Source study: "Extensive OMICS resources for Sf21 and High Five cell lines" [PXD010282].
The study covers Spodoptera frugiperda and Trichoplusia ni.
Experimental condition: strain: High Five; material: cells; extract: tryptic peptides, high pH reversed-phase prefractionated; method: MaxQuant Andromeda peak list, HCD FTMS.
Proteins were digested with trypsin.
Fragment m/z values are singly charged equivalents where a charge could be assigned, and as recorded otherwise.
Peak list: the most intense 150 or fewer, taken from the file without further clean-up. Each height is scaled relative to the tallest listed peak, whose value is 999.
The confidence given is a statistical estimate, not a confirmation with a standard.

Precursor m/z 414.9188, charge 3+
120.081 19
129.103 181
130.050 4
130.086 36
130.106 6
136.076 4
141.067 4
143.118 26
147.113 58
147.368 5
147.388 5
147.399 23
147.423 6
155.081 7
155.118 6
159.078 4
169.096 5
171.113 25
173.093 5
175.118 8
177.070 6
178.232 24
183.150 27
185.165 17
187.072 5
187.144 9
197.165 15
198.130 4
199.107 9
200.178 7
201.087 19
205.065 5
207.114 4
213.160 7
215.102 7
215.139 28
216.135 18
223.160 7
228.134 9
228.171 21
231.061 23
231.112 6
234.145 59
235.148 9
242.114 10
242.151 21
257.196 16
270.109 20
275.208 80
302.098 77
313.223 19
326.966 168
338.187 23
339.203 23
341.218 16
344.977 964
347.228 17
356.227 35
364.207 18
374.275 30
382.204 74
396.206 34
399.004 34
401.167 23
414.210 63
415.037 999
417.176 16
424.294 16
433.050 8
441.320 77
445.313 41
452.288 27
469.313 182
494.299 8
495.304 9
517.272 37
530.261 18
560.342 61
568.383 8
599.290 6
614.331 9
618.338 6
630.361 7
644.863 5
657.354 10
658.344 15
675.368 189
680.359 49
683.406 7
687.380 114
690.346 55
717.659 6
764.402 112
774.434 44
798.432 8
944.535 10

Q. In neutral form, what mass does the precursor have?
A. It comes to 1241.735 Da, via (m/z − 1.00728) × 3.

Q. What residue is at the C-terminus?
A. Lysine, symbol K.

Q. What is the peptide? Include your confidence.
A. KVAGLVDDAVKK 99%

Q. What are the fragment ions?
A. 675.368 y6 | 469.313 b5 | 129.103 y1-18 | 275.208 y2 | 441.320 a5 | 302.098 internal DDA | 560.342 y5 | 147.113 y1 | 774.434 y7 | 445.313 y4 | 130.086 y1-17 | 356.227 b4 | 374.275 y3 | 452.288 b5-17 | 339.203 b4-17 | 401.167 internal VDDA | 338.187 y6^2 | 228.171 b2 | 242.151 internal AGL | 341.218 internal VAGL | 257.196 y2-18 | 658.344 y6-17 | 944.535 y9 | 657.354 y6-18 | 228.134 internal VAG | 798.432 b8 | 568.383 b6 | 200.178 a2 | 223.160 y4^2 | 683.406 b7 | 130.106 y1-18 13C

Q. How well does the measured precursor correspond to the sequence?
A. A theoretical m/z of 414.9187 puts the error at +0.2 ppm.

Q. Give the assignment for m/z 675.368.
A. The ion at m/z 675.368 is y6, corresponding to the last 6 residues (DDAVKK), charge 1+.